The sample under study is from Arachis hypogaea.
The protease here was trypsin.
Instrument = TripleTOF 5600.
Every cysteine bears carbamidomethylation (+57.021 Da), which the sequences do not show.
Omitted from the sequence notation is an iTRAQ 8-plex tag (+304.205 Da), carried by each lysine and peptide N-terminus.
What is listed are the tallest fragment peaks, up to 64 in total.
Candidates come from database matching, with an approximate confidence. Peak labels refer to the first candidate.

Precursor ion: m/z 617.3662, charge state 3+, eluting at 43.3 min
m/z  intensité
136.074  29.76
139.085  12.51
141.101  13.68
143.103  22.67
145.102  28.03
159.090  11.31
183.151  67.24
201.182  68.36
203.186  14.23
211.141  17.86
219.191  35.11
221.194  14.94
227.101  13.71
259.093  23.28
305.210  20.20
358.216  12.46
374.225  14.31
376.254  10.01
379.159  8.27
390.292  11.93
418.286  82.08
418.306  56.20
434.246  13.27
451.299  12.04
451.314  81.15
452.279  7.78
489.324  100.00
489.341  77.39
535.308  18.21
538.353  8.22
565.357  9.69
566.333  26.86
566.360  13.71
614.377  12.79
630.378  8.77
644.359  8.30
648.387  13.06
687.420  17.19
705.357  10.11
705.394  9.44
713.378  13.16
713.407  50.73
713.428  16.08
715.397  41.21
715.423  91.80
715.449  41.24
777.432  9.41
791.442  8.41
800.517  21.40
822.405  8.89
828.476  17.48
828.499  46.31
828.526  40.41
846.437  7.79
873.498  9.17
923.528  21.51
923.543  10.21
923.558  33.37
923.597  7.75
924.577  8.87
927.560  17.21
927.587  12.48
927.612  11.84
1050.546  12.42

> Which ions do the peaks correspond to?
358.216 [internal-PIF] | 418.306 [b1+] | 451.314 [y1+] | 489.341 [b2+] | 713.407 [y3+] | 715.423 [b4+] | 828.526 [b5+] | 923.558 [y5+] | 927.587 [b6+]

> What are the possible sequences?
1) LAPELVPIFDK - 99%

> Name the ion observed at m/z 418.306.
The ion b1+ accounts for m/z 418.306: the first residue (L), charge 1+.

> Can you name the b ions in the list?
b1, b2, b4, b5 and b6.

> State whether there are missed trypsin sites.
No site was missed.